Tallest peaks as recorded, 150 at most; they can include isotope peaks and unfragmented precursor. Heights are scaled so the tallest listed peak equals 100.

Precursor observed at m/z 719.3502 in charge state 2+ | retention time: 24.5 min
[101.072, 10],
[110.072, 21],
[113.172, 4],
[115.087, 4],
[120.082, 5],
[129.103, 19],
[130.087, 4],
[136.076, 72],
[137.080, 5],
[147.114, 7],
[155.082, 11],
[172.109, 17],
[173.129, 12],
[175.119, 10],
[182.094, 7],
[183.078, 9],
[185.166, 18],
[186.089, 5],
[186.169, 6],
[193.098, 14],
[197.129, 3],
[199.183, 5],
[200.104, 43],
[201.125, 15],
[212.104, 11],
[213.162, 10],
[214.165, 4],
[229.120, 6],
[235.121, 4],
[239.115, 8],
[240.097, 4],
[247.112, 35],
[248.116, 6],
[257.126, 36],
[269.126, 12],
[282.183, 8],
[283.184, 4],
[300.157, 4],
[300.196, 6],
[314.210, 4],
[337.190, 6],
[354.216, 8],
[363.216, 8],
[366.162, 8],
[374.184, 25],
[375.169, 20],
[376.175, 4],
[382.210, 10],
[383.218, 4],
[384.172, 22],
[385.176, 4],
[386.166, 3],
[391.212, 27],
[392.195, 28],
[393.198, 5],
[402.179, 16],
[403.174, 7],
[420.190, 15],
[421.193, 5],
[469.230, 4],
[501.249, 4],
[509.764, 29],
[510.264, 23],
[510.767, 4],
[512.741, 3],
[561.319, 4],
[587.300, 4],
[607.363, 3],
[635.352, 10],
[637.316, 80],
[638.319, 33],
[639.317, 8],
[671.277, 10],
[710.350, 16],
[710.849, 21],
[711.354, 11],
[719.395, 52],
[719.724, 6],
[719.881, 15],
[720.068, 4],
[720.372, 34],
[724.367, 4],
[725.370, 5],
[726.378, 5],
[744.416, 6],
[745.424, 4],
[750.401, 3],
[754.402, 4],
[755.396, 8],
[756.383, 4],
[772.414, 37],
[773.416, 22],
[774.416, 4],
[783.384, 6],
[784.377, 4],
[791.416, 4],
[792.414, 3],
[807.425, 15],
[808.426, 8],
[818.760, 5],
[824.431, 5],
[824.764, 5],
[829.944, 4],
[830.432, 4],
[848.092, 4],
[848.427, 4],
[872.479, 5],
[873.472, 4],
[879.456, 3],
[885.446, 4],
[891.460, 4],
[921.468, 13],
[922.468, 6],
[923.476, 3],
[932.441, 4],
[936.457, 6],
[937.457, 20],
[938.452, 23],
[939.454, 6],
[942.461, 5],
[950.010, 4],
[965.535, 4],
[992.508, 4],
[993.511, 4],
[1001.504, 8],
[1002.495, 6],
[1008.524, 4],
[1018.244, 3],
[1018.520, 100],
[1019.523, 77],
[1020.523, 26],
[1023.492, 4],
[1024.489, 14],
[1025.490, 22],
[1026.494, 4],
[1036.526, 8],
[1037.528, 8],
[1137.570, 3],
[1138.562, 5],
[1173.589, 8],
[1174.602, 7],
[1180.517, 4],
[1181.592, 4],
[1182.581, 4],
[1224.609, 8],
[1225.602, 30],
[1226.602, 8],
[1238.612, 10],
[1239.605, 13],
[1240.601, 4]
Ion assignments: y2 at 247.112, y3 at 384.172, y6 at 637.316, y7 at 750.401, y8 at 807.425, y9 at 921.468, y10 at 1018.520, y10++ at 509.764, y11 at 1181.592, y12 at 1238.612, b2 at 200.104, b3 at 257.126, b4 at 420.190, y3-H2O at 366.162, y10-NH3++ at 501.249, b2-H2O at 182.094, b2-NH3 at 183.078, b3-H2O at 239.115, b3-NH3 at 240.097, b4-H2O at 402.179, b7-NH3 at 671.277, b8-H2O at 783.384, b10-H2O at 937.457, b11-H2O at 1036.526, b12-H2O at 1173.589, b12-H2O++ at 587.300, a1 at 101.072, a2 at 172.109, a4 at 392.195, prec-H2O++ at 710.350, internal-PG at 155.082, internal-PN at 212.104, internal-HP at 235.121, internal-PNG at 269.126, internal-YPN at 375.169, internal-PNGL at 382.210, internal-PGVH at 391.212, immonium H at 110.072, immonium Y at 136.076, immonium Y iso1 at 137.080, y2 iso1 at 248.116, internal-YPN iso1 at 376.175, y3 iso1 at 385.176, a4 iso1 at 393.198, b4 iso1 at 421.193, y10++ iso1 at 510.264, y10++ iso2 at 510.767, y6 iso1 at 638.319, y6 iso2 at 639.317, prec-H2O++ iso1 at 710.849, prec-H2O++ iso2 at 711.354, y8 iso1 at 808.426, y9 iso1 at 922.468, y9 iso2 at 923.476, y10 iso1 at 1019.523, y10 iso2 at 1020.523, b11-H2O iso1 at 1037.528, b12-H2O iso1 at 1174.602, y12 iso1 at 1239.605, y12 iso2 at 1240.601
Sequence: QAGYPNGLPGVHPM
Conf.: 0.99
Modifications: none
Elemental formula: C64H96N18O18S
Precursor mass error: -0.8 ppm
Cleavages seen: 9 of 13
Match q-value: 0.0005
From protein: Heme-binding protein A (DEACI_2838, A0A8S0Y3K4)
Residues: 387-400
Protein's organism: Acididesulfobacillus acetoxydans
Order not shown by the fragments: Q1-A2, P9-V11, P13-M14

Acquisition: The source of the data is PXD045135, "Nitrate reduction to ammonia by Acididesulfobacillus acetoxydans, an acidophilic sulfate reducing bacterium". The material is from Acididesulfobacillus acetoxydans. Conditions of this sample: strain: DSM 29876; material: cells; medium: anoxic basal medium with glycerol and yeast extract; time: mid-exponential phase; treatment: nitrate as electron acceptor (20 mM nitrate). The peptides result from digestion with trypsin. Instrument used: Orbitrap Exploris 480. Fragmentation used: HCD.